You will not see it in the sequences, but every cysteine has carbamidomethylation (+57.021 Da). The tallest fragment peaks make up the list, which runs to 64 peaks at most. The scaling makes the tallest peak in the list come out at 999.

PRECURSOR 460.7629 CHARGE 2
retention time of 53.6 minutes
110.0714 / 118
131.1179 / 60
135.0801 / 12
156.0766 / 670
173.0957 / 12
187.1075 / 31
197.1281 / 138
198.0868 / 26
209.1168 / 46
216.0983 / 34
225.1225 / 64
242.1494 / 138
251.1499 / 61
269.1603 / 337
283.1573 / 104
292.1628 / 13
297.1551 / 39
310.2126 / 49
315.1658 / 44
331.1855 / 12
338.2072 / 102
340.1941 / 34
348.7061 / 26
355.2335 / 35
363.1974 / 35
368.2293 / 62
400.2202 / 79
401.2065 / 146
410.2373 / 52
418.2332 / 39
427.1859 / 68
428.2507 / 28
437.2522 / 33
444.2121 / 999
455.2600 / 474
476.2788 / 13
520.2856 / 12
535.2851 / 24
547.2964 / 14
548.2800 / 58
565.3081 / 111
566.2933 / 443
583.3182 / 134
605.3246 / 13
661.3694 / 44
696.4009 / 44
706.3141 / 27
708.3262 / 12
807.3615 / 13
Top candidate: [-17.0265]-QLLQSVLH (0.99)
Formula: C42H69N11O12; Theoretical neutral mass: 919.5127 Da; Mass error: -1.6 ppm; Source protein: Protein FAM118B (FAM118B, Q9BPY3); Observed mass: 919.511 Da
Assignments: 156.0766 is y1, 269.1603 is y2, 368.2293 is y3, 455.2600 is y4, 583.3182 is y5, 292.1628 is y5++, 696.4009 is y6, 348.7061 is y6++, 225.1225 is b2, 338.2072 is b3, 251.1499 is y2-H2O, 437.2522 is y4-H2O, 565.3081 is y5-H2O, 566.2933 is y5-NH3, 283.1573 is y5-H2O++, 340.1941 is y6-NH3++, 535.2851 is b5-H2O, 197.1281 is a2, 310.2126 is a3, 187.1075 is int(SV), 198.0868 is int(QS-H2O), 216.0983 is int(QS), 242.1494 is int(LQ), 297.1551 is int(QSV-H2O), 315.1658 is int(QSV), 355.2335 is int(LLQ), 428.2507 is int(LQSV), 110.0714 is imm. H

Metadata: The analysed material came from Homo sapiens. Fragmentation: HCD.